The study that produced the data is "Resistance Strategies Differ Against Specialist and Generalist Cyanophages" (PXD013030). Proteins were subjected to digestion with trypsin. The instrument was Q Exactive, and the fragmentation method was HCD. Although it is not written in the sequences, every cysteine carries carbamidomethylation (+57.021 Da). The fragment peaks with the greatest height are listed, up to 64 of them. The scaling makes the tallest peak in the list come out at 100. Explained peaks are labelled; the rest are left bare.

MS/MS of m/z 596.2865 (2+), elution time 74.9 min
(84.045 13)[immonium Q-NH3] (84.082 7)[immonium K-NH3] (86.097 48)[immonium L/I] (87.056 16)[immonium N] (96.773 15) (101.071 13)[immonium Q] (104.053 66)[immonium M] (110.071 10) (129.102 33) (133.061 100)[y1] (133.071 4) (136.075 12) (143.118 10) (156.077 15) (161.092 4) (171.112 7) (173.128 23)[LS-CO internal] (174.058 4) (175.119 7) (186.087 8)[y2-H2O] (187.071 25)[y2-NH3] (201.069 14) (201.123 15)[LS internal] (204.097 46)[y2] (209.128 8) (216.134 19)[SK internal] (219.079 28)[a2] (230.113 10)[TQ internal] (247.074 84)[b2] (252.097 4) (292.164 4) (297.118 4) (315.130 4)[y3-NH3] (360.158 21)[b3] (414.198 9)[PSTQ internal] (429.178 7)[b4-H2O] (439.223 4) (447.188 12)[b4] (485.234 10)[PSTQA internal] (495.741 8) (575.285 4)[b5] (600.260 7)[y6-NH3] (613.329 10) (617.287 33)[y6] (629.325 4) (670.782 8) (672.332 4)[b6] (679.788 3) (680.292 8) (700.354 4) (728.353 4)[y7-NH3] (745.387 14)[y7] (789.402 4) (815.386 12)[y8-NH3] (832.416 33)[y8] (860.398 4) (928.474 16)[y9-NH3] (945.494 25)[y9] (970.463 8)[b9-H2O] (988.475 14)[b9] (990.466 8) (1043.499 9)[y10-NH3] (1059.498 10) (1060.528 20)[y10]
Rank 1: MDLSKPSTQAN 0.99
Elemental formula: C48H82N14O19S; Theoretical neutral mass: 1190.5601 Da; Bond coverage: 8 of 10; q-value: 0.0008; Observed mass: 1190.558 Da; Residues whose order the peaks leave open: S7-Q9